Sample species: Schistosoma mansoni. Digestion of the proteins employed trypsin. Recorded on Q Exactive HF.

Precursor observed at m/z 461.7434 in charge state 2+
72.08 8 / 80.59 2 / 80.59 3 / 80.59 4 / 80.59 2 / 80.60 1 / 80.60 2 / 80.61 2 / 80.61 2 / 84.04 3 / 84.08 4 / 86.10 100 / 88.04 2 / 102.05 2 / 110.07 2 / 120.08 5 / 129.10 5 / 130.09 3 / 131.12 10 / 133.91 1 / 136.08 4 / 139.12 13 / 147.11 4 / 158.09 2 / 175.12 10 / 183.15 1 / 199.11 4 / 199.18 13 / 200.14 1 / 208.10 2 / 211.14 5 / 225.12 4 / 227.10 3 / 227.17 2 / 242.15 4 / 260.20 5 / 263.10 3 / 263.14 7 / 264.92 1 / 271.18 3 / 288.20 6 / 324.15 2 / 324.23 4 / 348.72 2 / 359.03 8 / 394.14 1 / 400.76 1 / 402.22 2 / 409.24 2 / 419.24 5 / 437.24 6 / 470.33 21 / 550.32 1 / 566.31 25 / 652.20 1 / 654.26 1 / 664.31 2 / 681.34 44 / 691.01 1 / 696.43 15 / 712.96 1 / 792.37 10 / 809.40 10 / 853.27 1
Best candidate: LQDFMLR
Confidence: 99%
Modifications: none | Elemental formula: C41H67N11O11S | Bond coverage: 6 of 6 | Order not fixed by the main ion series: none
Peak assignments: 86.10 = L/I immonium, 681.34 = y5, 566.31 = y4, 809.40 = y6, 175.12 = y1, 792.37 = y6-NH3, 288.20 = y2, 120.08 = F immonium, 419.24 = y3, 242.15 = b2, 225.12 = b2-NH3, 84.04 = Q-NH3 immonium, 271.18 = y2-NH3, 263.10 = internal-DF, 88.04 = D immonium, 402.22 = y3-NH3, 664.31 = y5-NH3, 158.09 = y1-NH3, 394.14 = internal-DFM
Looks chimeric with: LLPEPIIK [z=2] - 147.11 = y1, 227.17 = b2, 260.20 = y2, 324.23 = b3, 470.33 = y4, 550.32 = b5, 696.43 = y6